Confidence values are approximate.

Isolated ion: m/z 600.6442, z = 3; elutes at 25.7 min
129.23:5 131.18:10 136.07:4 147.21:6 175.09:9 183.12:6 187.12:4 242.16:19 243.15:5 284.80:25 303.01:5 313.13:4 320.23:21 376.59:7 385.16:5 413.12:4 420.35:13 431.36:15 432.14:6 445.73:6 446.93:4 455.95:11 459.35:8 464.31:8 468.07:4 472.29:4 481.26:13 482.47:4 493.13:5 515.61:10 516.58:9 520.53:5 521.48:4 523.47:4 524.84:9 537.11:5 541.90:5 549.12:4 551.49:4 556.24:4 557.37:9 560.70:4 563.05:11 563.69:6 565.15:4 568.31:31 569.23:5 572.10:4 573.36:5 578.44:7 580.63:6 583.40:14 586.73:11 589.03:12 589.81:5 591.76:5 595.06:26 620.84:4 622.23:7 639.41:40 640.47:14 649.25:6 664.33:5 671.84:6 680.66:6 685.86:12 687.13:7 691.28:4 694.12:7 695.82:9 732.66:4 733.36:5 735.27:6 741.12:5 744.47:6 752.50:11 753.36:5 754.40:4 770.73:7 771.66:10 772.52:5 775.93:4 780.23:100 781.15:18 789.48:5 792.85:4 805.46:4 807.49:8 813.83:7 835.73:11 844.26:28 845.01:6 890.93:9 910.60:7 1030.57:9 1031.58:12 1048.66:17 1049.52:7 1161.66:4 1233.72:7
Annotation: y1 175.09; y3 431.36; y4 568.31; y4++ 284.80; y5 639.41; y5++ 320.23; y6 752.50; y7++ 420.35; y8 910.60; y8++ 455.95; y13++ 780.23; y14++ 844.26; y14+++ 563.05; b2 242.16; b3 313.13; b8++ 481.26; b9 1048.66; b9++ 524.84; b10 1161.66; b9-H2O 1030.57; p-H2O+++ 595.06; imm(Y) 136.07; y4 isotope 569.23; y5 isotope 640.47; y6 isotope 753.36; b9 isotope 1049.52
Top hit: LQAERYEASIAHQQR 99%
Precursor mass error: +1.8 ppm | Share of listed intensity explained: 49% | Cleavages seen: 10 of 14 | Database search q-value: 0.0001 | Protein: Uncharacterized protein (KEC54_03010, A0A2N9AYG2) | Residues the ladder does not order: E4-E7

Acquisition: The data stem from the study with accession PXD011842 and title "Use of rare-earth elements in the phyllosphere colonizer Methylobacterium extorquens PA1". Species: Methylorubrum extorquens PA1. Sample conditions: strain: PA1; material: bacterial cells; setting: in planta (Arabidopsis thaliana phyllosphere). Digestion enzyme: trypsin. The peptide ions were fragmented by HCD; the mass spectrometer was Orbitrap Fusion. Fragments were measured at unit resolution, so match them within 0.5 m/z.